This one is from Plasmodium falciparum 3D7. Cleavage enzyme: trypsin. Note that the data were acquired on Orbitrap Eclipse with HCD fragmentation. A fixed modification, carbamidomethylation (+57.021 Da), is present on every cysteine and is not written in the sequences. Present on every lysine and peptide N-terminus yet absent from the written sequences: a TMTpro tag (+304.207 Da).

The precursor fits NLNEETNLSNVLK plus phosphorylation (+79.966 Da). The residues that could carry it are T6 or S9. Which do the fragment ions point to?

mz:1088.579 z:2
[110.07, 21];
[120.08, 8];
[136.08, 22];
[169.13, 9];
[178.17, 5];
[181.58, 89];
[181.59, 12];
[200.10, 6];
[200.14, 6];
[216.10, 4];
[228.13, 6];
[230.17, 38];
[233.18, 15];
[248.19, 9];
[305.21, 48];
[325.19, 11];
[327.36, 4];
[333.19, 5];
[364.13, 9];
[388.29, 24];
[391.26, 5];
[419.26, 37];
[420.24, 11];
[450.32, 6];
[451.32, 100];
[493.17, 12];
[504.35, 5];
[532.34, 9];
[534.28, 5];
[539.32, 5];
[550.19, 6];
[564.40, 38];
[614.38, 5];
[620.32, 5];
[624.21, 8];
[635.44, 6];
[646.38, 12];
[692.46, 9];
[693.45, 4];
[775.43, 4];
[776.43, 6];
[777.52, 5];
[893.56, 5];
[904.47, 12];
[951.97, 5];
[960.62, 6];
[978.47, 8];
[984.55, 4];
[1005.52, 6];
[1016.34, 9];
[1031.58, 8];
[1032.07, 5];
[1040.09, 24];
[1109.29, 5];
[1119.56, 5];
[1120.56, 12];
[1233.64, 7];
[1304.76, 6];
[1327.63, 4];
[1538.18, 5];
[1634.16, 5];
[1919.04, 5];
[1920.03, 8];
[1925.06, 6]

The site is S9, that is, NLNEETNLS(+79.97)NVLK. Evidence: b6 at 1005.52 and b7 at 1119.56. Fits S9. Does not fit T6.

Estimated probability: 99%
Matched peaks: 451.32 -> y1, 564.40 -> y2, 777.52 -> y4, 419.26 -> b1, 532.34 -> b2, 646.38 -> b3, 775.43 -> b4, 904.47 -> b5, 1005.52 -> b6, 1119.56 -> b7, 391.26 -> a1, 504.35 -> a2, 305.21 -> cleaved tag